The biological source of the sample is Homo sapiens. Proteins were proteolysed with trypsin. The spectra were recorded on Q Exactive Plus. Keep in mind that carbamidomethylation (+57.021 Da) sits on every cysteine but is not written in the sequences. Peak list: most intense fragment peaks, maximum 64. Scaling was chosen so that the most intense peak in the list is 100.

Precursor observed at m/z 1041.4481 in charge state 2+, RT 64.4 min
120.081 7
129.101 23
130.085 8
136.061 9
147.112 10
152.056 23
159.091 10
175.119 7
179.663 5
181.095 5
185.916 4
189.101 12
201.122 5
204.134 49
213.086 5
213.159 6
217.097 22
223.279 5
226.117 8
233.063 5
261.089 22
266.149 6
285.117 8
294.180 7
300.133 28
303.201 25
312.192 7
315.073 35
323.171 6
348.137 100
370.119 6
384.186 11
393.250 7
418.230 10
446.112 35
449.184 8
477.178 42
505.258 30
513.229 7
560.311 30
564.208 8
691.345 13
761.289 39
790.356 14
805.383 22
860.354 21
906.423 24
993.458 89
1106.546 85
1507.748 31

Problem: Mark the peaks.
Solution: 147.112 y1 | 204.134 y2 | 303.201 y3 | 418.230 y4 | 505.258 y5 | 691.345 y6 | 805.383 y7 | 906.423 y8 | 993.458 y9 | 1106.546 y10 | 1507.748 y15 | 315.073 b2 | 446.112 b3 | 129.101 y1-H2O | 130.085 y1-NH3 | 217.097 b2-H3PO4 | 348.137 b3-H3PO4 | 477.178 b4-H3PO4 | 564.208 b5-H3PO4 | 201.122 internal TV | 213.159 internal VL | 261.089 internal ME | 120.081 imm(F) | 159.091 imm(W)

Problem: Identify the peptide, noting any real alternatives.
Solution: S[+79.9663]FMESGGTVLSTNWSDVGK 99%

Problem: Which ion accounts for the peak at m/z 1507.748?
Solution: It is y15 at m/z 1507.748: the last 15 residues (SGGTVLSTNWSDVGK), charge 1+.

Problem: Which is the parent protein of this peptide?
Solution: Protein SGT1 homolog (SUGT1, Q9Y2Z0), residues 331 to 349.